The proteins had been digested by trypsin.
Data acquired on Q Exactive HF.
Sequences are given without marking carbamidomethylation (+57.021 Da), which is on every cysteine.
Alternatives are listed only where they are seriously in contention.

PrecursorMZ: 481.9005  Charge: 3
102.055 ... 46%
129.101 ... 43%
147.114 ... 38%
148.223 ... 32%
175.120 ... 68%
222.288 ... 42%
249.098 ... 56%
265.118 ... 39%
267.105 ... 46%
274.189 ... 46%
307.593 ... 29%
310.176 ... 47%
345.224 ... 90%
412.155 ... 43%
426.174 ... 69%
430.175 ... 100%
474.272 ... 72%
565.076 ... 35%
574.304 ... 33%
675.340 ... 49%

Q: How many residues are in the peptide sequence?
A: Number of residues: 12.

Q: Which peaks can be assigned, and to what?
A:
- y1 +R, 175.12
- y2 +V, 274.19
- y3 +A, 345.22
- y4 +E, 474.27
- b2 +EH, 267.11
- b3 +Y, 430.18
- b2-H2O, 249.10
- a1, 102.06

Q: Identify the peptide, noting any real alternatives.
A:
- EHYPLSNEEAVR	very strong